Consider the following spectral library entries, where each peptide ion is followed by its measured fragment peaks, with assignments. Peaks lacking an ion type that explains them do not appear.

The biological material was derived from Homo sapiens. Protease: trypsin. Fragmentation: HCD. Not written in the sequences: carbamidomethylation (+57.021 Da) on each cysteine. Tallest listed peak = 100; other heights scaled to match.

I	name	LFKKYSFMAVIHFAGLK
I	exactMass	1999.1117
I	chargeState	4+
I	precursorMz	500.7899
|Peak m/z|Intensity|label|
|---|---|---|
|129.104|100|y1-H2O|
|120.082|90|immonium F|
|672.389|80|y6|
|535.329|66|y5|
|233.167|59|a2|
|785.479|51|y7|
|110.073|50|immonium H|
|336.698|40|y6²⁺|
|136.077|34|immonium Y|
|388.259|33|y4|
|147.114|32|y1|
|955.581|32|y9|
|130.088|28|y1-NH3|
|884.546|24|y8|
|478.295|24|y9²⁺|
|580.999|22|y15³⁺ iso1|
|806.446|21|y14²⁺|
|630.022|20|y16³⁺ iso1|
|393.240|19|y7²⁺|
|207.115|17|internal SF-CO|
|543.815|17|y10²⁺|
|317.222|16|y3|
|629.689|15|y16³⁺|
|276.173|15|internal FK|
|276.137|14|internal FAG|
|442.777|14|y8²⁺|
|742.400|14|y13²⁺|
|203.087|13|internal MA|
|143.119|12|internal AV-CO|
|608.340|12|b10²⁺|
|261.163|11|b2|
|580.664|11|y15³⁺|
|1086.620|10|y10|
|285.137|10|internal HF|
|733.409|10|b12²⁺|
|660.867|10|y12²⁺|
|302.156|9|internal MAV|
|235.109|9|internal SF|
|1215.676|9|b10|
|558.803|7|b9²⁺|
|257.199|7|internal KK|
|171.115|7|internal AV|
|489.279|7|b12³⁺|
|366.151|7|internal SFM|
|251.152|6|internal IH|
|538.302|6|b13³⁺|
Probability correct: 0.99